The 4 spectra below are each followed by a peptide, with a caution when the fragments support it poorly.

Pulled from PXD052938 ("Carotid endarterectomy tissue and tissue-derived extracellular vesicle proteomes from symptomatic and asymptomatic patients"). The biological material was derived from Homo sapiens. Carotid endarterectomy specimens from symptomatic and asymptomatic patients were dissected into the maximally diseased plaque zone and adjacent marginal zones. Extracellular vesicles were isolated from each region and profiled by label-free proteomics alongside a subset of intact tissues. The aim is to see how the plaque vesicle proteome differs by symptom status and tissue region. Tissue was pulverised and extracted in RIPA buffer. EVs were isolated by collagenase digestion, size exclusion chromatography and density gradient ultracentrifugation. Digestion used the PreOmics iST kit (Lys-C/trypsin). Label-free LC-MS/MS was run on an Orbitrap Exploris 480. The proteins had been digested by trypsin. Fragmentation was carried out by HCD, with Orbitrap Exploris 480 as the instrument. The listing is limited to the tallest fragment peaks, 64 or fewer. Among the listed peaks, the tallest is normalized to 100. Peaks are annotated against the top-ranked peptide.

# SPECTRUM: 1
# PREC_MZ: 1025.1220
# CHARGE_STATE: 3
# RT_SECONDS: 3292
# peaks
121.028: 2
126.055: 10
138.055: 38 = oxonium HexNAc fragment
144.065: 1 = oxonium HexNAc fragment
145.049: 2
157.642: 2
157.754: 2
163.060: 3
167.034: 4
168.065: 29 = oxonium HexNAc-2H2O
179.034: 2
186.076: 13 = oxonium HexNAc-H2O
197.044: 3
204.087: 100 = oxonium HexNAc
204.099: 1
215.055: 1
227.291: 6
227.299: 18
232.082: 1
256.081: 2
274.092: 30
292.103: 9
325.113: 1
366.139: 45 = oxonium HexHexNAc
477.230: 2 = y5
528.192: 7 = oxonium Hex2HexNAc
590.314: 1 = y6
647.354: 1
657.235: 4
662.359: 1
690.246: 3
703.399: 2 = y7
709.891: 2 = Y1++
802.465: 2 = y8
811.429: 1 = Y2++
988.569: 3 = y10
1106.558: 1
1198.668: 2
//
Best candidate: NLSVVILGASDK plus an N-glycan near 1858 Da; its composition is open (0.90)

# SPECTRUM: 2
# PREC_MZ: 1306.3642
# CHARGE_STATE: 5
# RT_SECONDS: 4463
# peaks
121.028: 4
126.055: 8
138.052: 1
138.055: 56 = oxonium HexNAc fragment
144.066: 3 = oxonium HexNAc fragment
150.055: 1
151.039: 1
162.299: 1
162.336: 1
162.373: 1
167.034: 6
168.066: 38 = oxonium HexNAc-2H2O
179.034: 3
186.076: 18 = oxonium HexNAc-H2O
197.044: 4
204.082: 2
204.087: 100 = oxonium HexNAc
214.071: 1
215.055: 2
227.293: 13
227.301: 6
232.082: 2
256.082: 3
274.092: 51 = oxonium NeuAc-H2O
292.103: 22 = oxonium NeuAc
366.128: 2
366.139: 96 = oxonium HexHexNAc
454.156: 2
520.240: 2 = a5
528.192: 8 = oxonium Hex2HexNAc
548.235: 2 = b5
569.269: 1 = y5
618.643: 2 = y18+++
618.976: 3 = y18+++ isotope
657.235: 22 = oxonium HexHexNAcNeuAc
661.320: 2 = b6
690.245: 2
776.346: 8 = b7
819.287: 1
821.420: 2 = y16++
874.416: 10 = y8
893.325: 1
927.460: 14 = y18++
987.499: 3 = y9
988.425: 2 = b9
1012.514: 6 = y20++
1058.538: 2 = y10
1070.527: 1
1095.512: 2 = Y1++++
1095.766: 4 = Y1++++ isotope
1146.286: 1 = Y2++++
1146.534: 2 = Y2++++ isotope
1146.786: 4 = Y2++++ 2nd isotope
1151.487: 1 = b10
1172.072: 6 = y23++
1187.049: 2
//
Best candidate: FEDGVLDPDYPRNISDGFDGIPDNVDAALALPAHSYSGR with an N-glycan of about 2352 Da, composition not settled (0.90)

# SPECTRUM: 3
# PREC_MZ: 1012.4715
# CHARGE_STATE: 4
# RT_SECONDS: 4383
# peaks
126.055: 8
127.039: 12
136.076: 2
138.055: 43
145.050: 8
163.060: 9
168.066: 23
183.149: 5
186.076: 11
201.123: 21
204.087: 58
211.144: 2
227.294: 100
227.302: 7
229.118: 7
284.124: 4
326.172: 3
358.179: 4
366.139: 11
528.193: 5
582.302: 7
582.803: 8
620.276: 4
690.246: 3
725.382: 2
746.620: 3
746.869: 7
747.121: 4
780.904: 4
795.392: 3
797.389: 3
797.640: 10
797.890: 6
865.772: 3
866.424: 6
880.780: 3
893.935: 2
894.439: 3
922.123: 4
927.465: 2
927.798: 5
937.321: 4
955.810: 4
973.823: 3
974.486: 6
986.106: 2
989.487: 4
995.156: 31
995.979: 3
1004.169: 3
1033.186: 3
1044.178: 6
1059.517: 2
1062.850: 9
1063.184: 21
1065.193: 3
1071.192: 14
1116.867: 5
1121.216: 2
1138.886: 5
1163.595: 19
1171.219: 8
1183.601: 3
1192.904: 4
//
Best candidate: unknown

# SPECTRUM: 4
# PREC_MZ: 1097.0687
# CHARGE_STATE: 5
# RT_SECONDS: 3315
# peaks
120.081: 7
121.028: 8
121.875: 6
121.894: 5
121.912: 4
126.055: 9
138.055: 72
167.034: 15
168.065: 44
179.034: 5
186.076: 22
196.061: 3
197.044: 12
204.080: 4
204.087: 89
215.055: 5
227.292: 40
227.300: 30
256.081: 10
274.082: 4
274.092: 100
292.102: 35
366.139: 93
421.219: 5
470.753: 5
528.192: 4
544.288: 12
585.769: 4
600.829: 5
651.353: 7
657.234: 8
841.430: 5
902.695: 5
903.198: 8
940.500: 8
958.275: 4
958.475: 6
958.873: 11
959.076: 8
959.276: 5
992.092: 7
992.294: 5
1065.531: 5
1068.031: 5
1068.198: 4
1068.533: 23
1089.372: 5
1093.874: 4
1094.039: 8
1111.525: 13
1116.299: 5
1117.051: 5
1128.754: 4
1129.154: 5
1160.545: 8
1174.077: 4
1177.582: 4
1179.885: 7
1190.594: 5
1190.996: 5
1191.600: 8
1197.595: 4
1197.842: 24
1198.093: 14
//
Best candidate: unidentified